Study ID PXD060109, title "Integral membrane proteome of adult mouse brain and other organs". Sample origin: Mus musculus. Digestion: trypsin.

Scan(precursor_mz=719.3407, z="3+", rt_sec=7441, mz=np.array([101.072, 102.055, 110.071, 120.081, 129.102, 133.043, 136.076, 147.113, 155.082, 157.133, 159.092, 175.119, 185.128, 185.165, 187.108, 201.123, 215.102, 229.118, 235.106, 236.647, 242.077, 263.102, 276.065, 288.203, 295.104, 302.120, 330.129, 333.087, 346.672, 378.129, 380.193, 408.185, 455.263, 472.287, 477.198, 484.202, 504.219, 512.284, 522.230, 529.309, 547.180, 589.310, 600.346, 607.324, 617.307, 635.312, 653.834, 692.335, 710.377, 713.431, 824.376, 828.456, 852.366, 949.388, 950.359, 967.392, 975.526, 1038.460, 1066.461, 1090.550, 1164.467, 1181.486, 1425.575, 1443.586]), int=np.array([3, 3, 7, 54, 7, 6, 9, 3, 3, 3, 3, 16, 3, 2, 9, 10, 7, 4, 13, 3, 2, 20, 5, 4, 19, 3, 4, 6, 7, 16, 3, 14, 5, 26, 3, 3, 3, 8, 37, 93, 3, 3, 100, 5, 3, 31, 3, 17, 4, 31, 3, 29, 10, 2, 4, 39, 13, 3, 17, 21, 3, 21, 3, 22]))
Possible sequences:
- [Formyl]-EHINLGC[Carbamidomethyl]DVDFDIAGPSIR (high, 90%)
Modifications: formylation on the N-terminus and carbamidomethylation on C7; Elemental formula: C92H142N26O32S; Precursor error: -0.1 ppm; From protein: Non-selective voltage-gated ion channel VDAC1 (Vdac1, Q60932); Residues: 134-152; Species: Mus musculus; Stretches of unproven order: E1-H2, P16-S17
Assignments: 102.055: imm(E) | 110.071: imm(H) | 120.081: imm(F) | 133.043: imm(C(cam)) | 155.082: internal GP | 157.133: internal IA-CO | 175.119: y_1 | 185.128: internal IA | 187.108: internal DV-CO | 201.123: internal SI | 215.102: internal DV | 229.118: internal DI | 235.106: internal DF-CO | 236.647: y_4++ | 263.102: internal DF | 276.065: internal C[Carbamidomethyl]D | 288.203: y_2 | 295.104: b_2 | 330.129: internal DVD | 333.087: internal GC[Carbamidomethyl]D | 346.672: b_6++ | 378.129: internal DFD | 380.193: a_3 | 408.185: b_3 | 455.263: y_4-NH3 | 472.287: y_4 | 477.198: internal DVDF | 484.202: b_8++ | 504.219: b_4-H2O | 512.284: y_5-NH3 | 522.230: b_4 | 529.309: y_5 | 600.346: y_6 | 617.307: b_5-H2O | 635.312: b_5 | 692.335: b_6 | 713.431: y_7 | 824.376: a_7 | 828.456: y_8 | 852.366: b_7 | 949.388: b_8-H2O | 950.359: b_8-NH3 | 967.392: b_8 | 975.526: y_9 | 1038.460: a_9 | 1066.461: b_9 | 1090.550: y_10 | 1164.467: b_10-NH3 | 1181.486: b_10 | 1425.575: b_12-H2O | 1443.586: b_12